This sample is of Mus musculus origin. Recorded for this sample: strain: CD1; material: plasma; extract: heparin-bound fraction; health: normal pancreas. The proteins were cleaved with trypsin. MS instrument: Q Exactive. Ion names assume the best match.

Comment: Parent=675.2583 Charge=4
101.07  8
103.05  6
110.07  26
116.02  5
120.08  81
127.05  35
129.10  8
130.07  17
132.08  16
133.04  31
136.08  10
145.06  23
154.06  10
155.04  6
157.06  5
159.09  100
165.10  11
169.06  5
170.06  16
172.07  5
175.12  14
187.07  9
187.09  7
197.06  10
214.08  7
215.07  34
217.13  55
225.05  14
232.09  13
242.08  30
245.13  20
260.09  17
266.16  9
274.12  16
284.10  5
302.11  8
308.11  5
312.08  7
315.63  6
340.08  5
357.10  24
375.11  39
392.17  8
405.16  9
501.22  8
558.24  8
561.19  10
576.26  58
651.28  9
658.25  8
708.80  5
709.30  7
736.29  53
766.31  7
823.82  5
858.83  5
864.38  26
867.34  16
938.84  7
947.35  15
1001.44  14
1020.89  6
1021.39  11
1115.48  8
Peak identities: 175.12 is y1 +R; 392.17 is y3 +GC[Carbamidomethyl]; 576.26 is y5 +PS; 736.29 is y6 +C[Carbamidomethyl]; 864.38 is y7 +K; 1001.44 is y8 +H; 501.22 is y8++; 1115.48 is y9 +N; 558.24 is y9++; 651.28 is y10++ +W; 708.80 is y11++ +D; 766.31 is y12++ +D; 823.82 is y13++ +D; 867.34 is y14++ +S; 947.35 is y15++ +C[Carbamidomethyl]; 1020.89 is y16++ +F; 260.09 is b2 +[Carbamidomethyl]-DS; 375.11 is b3 +D; 561.19 is b4 +W; 658.25 is b5 +P; 858.83 is y14-NH3++; 938.84 is y15-NH3++; 242.08 is b2-H2O; 357.10 is b3-H2O; 145.06 is a1; 232.09 is a2; 217.13 is internal PF-CO; 245.13 is internal PF; 266.16 is internal HK; 274.12 is internal DW-CO; 302.11 is internal DW; 308.11 is internal FC[Carbamidomethyl]; 405.16 is internal PFC[Carbamidomethyl]; 110.07 is immonium H; 120.08 is immonium F; 133.04 is immonium C(cam); 159.09 is immonium W; 709.30 is y11++ iso1; 1021.39 is y16++ iso1
Call: [Carbamidomethyl]-DSDWPFC[Carbamidomethyl]SDDDWNHKC[Carbamidomethyl]PSGC[Carbamidomethyl]R
Confidence in the match: leaning, 65%
Competing matches: D[Carbamidomethyl]SDWPFC[Carbamidomethyl]SDDDWNHKC[Carbamidomethyl]PSGC[Carbamidomethyl]R, doubtful, 5%
The doubt is over which residue is modified.